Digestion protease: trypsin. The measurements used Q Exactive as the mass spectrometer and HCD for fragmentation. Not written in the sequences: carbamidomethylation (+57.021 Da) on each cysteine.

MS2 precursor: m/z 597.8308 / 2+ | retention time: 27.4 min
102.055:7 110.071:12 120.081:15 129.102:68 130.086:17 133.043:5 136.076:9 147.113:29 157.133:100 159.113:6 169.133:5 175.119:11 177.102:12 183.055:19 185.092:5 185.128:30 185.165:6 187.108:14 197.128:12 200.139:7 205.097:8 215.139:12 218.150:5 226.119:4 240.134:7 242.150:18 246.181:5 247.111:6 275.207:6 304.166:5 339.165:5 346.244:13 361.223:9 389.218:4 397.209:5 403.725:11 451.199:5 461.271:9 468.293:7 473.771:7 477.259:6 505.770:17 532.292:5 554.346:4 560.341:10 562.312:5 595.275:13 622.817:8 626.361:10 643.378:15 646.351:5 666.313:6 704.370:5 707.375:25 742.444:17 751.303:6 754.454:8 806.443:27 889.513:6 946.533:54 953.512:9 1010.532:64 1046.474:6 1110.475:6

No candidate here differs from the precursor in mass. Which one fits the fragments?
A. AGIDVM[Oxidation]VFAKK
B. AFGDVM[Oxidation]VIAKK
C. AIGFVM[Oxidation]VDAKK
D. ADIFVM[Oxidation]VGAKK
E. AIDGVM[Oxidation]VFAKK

AIGFVM[Oxidation]VDAKK, candidate C. b and y ions that find a matching peak: 7 for A, 4 for B, 16 for C, 4 for D and 7 for E.

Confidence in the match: confident
Peak annotations: imm. F = 120.08, y1-H2O = 129.10, y1-NH3 = 130.09, y1 = 147.11, a2 = 157.13, int. GF-CO = 177.10, b2 = 185.13, int. AK = 200.14, int. GF = 205.10, b3 = 242.15, int. VM[Oxidation] = 247.11, y2 = 275.21, int. GFV = 304.17, y3 = 346.24, a4 = 361.22, b4 = 389.22, y7²⁺ = 403.73, int. GFVM[Oxidation] = 451.20, y4 = 461.27, y9-CH4SO²⁺ = 473.77, y8²⁺ = 477.26, y9²⁺ = 505.77, y5 = 560.34, y10²⁺ = 562.31, y6-CH4SO = 643.38, y6 = 707.38, y7-CH4SO = 742.44, y7 = 806.44, y8-CH4SO = 889.51, y9-CH4SO = 946.53, y8 = 953.51, y9 = 1010.53